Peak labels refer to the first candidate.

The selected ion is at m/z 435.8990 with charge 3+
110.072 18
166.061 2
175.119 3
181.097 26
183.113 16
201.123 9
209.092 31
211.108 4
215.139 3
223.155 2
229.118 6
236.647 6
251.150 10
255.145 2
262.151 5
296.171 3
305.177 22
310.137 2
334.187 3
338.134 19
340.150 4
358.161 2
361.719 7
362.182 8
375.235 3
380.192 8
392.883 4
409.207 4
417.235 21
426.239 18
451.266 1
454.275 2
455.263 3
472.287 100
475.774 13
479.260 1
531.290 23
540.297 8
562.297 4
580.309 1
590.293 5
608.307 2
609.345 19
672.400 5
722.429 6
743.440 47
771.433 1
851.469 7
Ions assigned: 110.072 (Imm-H) | 175.119 (y1) | 183.113 (internal LS-H2O) | 201.123 (internal LS) | 209.092 (b2-H2O) | 211.108 (internal EV-H2O) | 223.155 (internal LH-CO) | 229.118 (internal EV) | 236.647 (y4++) | 251.150 (internal LH) | 262.151 (y2) | 296.171 (y5-H2O++) | 305.177 (y5++) | 338.134 (b3-H2O) | 340.150 (internal EVE-H2O) | 358.161 (internal EVE) | 361.719 (y6++) | 362.182 (internal ELH-H2O) | 375.235 (y3) | 380.192 (internal ELH) | 392.883 (y10+++) | 417.235 (y7-H2O++) | 426.239 (y7++) | 454.275 (y4-H2O) | 455.263 (y4-NH3) | 472.287 (y4) | 475.774 (y8++) | 479.260 (internal VELH) | 531.290 (y9-H2O++) | 540.297 (y9++) | 580.309 (y10-NH3++) | 609.345 (y5) | 722.429 (y6) | 851.469 (y7)
Call: EPEVELHPLSR
Confidence: 0.99
Modified residues: none; Elemental formula: C57H92N16O19; Precursor error: +2.1 ppm; Backbone bonds with an ion: 10 of 10; Taxon: Homo sapiens; Measured neutral mass: 1304.675 Da; Order not fixed by the main ion series: none

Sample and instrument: The sample derives from Homo sapiens. The digest was prepared with trypsin. The method of fragmentation was HCD.